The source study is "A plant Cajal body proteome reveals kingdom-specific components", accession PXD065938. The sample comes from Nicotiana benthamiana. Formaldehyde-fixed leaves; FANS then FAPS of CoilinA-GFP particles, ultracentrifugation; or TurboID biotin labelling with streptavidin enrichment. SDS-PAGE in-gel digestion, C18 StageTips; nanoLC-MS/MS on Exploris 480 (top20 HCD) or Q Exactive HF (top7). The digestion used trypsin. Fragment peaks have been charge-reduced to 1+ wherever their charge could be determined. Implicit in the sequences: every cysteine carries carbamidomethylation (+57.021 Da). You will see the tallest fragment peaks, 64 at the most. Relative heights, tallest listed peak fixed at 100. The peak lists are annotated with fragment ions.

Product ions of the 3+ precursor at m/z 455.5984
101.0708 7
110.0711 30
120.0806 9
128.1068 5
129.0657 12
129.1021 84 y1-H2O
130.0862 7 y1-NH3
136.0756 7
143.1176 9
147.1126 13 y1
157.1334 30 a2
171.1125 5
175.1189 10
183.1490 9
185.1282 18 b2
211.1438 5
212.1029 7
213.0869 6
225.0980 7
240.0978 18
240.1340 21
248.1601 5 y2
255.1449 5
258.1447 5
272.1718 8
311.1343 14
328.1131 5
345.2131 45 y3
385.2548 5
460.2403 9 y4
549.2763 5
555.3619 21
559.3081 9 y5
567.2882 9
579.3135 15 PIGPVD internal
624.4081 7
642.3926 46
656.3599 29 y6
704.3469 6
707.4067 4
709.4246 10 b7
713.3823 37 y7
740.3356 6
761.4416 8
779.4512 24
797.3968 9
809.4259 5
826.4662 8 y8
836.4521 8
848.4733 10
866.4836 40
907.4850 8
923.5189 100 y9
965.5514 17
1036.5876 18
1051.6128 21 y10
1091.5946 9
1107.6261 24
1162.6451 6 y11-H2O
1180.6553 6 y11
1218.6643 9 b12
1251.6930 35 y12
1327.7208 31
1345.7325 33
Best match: LAEKPIGPVDPTK 99%
Modified residues: none; Chemical formula: C62H105N15O19; Calculated monoisotopic mass: 1363.7711 Da; Error: +1.6 ppm; Intensity explained: 47%; Backbone bonds with an ion: 12 of 12